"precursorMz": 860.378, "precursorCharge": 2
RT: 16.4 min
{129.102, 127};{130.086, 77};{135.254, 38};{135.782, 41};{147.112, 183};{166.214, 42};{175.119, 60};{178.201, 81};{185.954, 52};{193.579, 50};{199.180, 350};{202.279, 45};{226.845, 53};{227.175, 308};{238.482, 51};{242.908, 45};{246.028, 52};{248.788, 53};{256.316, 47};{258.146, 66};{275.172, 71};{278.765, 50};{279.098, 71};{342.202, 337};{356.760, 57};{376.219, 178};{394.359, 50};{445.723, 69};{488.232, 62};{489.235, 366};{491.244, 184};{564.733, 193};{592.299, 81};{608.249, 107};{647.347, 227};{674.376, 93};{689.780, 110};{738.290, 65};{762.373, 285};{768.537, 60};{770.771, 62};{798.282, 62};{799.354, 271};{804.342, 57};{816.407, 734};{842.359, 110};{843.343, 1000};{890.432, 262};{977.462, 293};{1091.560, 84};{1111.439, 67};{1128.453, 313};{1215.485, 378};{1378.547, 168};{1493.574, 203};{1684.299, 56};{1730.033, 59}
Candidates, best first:
  ILDYSC(triox)SQDRDTQK (fairly confident)
PTMs: trioxidation on C6; Elemental formula: C68H110N20O30S; Calculated monoisotopic mass: 1718.7417 Da; Matched intensity: 59%; Bonds covered: 12 of 13; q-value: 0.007; Source protein: Ubiquitin carboxyl-terminal hydrolase 9X (USP9X, Q93008); Residues: 535-548
Peak labels: y10 1215.485, y8++ 489.235, a2 199.180, b3 342.202, y9 1128.453, b2 227.175, y8 977.462, y6 762.373, y7 890.432, y5 647.347, y12 1493.574, y9++ 564.733, y4 491.244, y1 147.112, y3 376.219, y11 1378.547, y1-H2O 129.102, y11++ 689.780, y10++ 608.249, b5 592.299, y1-NH3 130.086, y2 275.172, DY internal 279.098, y7++ 445.723, y9-NH3 1111.439, y2-NH3 258.146, y12-H2O++ 738.290

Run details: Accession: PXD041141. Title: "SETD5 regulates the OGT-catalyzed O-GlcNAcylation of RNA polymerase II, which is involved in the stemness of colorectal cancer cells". Species of origin: Homo sapiens. Recorded for this sample: strain: HEK293T; material: cells, anti-FLAG immunoprecipitate (SETD5 gel band); genotype: Flag-SETD5 and OGT overexpression; treatment: Thiamet-G (OGA inhibitor); extract: anti-FLAG immunoprecipitation, in-gel tryptic digest. The enzyme used for digestion was trypsin. Instrument = Orbitrap Fusion Lumos; fragmentation = HCD.